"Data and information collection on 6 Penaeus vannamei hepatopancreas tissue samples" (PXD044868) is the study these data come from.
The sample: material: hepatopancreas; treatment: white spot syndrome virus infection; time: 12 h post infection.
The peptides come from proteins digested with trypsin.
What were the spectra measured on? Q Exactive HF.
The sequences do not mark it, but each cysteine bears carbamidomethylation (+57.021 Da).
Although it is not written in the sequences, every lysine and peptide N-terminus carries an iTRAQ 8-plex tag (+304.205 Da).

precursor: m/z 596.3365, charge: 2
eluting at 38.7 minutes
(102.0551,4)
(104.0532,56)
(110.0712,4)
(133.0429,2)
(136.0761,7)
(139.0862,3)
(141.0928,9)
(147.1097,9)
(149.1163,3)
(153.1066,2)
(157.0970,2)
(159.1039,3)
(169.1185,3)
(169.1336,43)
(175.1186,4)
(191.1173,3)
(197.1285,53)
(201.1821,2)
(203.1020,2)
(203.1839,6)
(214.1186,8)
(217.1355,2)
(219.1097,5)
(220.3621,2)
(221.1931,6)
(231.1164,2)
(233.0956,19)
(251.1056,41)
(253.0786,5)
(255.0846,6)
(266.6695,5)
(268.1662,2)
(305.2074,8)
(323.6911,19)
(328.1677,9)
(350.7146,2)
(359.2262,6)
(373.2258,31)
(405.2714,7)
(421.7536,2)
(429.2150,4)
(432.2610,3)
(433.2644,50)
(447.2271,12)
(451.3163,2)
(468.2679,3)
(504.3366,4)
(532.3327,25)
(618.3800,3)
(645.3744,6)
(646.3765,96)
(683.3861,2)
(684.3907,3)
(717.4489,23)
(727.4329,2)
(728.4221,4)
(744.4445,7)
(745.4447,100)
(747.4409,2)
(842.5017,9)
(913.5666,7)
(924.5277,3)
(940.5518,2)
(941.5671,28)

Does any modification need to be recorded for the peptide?
None to report.

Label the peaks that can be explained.
102.0551: y1-H2O, 104.0532: immonium M, 169.1336: internal VP-CO, 197.1285: internal VP, 214.1186: internal VN, 231.1164: internal VM, 233.0956: y2-H2O, 251.1056: y2, 328.1677: internal PVM, 405.2714: a1, 429.2150: y4-H2O, 433.2644: b1, 447.2271: y4, 504.3366: a2, 532.3327: b2, 618.3800: a3, 646.3765: b3, 717.4489: a4, 727.4329: b4-H2O, 728.4221: b4-NH3, 745.4447: b4, 842.5017: b5, 913.5666: a6, 924.5277: b6-NH3, 941.5671: b6

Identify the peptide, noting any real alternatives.
QVNVPVMT - 99%

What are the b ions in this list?
b1, b2, b3, b4, b5 and b6.

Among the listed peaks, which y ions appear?
y2 and y4.